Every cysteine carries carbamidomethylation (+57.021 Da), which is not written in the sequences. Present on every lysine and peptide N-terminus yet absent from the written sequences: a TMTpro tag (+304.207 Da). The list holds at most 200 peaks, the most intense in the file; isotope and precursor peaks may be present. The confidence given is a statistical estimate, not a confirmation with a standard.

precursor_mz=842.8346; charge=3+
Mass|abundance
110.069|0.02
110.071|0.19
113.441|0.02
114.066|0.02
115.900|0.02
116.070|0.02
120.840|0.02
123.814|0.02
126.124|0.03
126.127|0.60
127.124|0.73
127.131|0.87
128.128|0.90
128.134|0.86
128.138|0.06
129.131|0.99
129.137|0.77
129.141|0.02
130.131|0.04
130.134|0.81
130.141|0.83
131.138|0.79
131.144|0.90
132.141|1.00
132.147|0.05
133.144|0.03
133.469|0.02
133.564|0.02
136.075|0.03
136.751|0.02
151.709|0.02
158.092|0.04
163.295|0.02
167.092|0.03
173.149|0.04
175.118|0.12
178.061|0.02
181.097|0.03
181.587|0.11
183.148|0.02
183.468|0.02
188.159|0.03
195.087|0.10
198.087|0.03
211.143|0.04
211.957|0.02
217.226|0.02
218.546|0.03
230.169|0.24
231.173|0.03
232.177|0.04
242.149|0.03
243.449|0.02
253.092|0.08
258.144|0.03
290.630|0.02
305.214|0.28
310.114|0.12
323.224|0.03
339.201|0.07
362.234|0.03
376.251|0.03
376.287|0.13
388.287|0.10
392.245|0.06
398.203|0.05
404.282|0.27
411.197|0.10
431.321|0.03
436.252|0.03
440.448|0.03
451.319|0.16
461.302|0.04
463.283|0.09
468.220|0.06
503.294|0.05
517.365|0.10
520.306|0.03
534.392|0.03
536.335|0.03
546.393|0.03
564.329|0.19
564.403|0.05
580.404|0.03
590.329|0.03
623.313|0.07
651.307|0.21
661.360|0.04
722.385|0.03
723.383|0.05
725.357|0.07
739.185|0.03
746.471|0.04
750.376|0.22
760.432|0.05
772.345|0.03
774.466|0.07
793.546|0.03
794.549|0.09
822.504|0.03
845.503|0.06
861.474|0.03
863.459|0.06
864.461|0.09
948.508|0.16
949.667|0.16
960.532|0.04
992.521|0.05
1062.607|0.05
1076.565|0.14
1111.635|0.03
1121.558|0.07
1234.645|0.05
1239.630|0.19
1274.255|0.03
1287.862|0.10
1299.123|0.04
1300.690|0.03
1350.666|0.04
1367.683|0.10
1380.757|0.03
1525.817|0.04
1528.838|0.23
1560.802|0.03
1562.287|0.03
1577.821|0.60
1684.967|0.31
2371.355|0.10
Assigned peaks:
175.118,y(1)
503.294,y(5)
590.329,y(6)
661.360,y(7)
760.432,y(8)
861.474,y(9)
948.508,y(10)
1076.565,y(11)
1239.630,y(12)
1367.683,y(13)
1577.821,y(15)
404.282,b(1)
517.365,b(2)
949.667,b(3)
580.404,b(5)^2+
1287.862,b(6)
158.092,y(1)-NH3
1350.666,y(13)-NH3
1560.802,y(15)-NH3
376.287,a(1)
258.144,int VAS
339.201,int PLQ
136.075,immonium Y
305.214,tag ion
126.124,reporter
126.127,reporter
127.124,reporter
127.131,reporter
128.128,reporter
128.134,reporter
128.138,reporter
129.131,reporter
129.137,reporter
129.141,reporter
130.131,reporter
130.134,reporter
130.141,reporter
131.138,reporter
131.144,reporter
132.141,reporter
132.147,reporter
133.144,reporter
ID: VIKPLQYQSTVASGTVAR
Estimated confidence: 99%
Modified residues: only the fixed ones
Formula: C101[13C]14H194N26[15N]4O32
Precursor mass error: -0.3 ppm
Backbone bonds with an ion: 13 of 17
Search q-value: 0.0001
Neutral mass: 2525.482 Da

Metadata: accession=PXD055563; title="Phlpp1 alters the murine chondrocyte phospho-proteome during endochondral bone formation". Taxon: Mus musculus. Recorded for this sample: material: chondrocytes; extract: total protein (unenriched); fraction: 11. enzyme=trypsin. The experiment used Orbitrap Fusion Lumos as its mass spectrometer.